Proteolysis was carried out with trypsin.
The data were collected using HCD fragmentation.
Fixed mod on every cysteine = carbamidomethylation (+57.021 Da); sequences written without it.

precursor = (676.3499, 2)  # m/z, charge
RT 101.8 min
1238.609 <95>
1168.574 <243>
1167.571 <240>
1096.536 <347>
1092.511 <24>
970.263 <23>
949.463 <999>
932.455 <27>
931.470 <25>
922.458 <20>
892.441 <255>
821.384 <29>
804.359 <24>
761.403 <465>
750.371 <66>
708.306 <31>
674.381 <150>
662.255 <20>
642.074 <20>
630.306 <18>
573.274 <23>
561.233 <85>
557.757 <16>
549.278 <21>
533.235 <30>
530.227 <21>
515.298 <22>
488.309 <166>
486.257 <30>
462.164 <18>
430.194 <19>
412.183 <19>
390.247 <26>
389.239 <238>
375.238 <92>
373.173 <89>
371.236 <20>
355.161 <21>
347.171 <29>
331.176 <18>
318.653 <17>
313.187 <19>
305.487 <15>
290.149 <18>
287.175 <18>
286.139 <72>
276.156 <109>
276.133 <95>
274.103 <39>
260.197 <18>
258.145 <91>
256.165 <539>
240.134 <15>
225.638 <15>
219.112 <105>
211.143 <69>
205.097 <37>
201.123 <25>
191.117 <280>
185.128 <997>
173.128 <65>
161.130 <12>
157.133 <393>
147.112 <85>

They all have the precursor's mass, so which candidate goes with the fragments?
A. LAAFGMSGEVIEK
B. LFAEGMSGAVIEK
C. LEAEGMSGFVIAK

Result: A, LAAFGMSGEVIEK.

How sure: very strong
Fragment ions: y(1) 147.112, a(2) 157.133, b(2) 185.128, internal AF-28 191.117, internal FG 205.097, internal AF 219.112, b(3) 256.165, y(2)-18 258.145, internal SGE 274.103, internal AFG 276.133, y(2) 276.156, internal GEV 286.139, internal AAF 290.149, internal AAFG 347.171, internal SGEV 373.173, y(3) 389.239, y(4) 488.309, y(6) 674.381, y(7) 761.403, y(8) 892.441, y(9) 949.463, y(10) 1096.536, y(11) 1167.571, y(11) M+1 1168.574, y(12) 1238.609